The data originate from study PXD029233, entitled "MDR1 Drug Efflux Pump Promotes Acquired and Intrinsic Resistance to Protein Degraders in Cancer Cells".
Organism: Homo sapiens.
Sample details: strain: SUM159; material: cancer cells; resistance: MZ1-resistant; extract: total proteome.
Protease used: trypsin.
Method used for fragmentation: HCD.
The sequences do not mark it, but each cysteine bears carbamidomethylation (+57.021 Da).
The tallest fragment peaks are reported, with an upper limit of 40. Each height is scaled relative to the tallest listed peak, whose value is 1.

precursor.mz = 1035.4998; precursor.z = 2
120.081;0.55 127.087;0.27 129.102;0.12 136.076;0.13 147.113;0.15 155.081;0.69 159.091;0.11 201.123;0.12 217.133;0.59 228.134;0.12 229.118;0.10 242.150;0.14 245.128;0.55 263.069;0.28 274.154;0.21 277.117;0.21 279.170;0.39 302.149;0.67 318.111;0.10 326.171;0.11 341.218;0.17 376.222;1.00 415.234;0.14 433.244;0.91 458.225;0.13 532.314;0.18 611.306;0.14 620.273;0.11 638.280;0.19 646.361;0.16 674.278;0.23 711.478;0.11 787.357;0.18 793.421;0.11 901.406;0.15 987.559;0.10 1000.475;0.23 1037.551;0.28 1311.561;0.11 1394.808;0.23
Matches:
* FELTM[Oxidation]PCSSLEINVGPFL [probable]
PTMs: oxidation on M5; Elemental formula: C93H144N20O29S2; Calculated mass: 2068.9850 Da; Error: +0.0 ppm; Intensity explained: 46%; Backbone bonds with an ion: 8 of 17; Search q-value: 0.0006; Source protein: Phenylalanine--tRNA ligase beta subunit (FARSB, Q9NSD9); Order not fixed by the main ion series: F1-E2, L3-M5, P6-E11, F17-L18
Fragment matches: 120.081 -> immonium F; 277.117 -> b2; 279.170 -> y2; 302.149 -> internal-GPF; 376.222 -> y3; 415.234 -> y4-H2O; 433.244 -> y4; 532.314 -> y5; 620.273 -> b5-H2O; 638.280 -> b5; 646.361 -> y6; 674.278 -> internal-PCSSLE; 1311.561 -> b11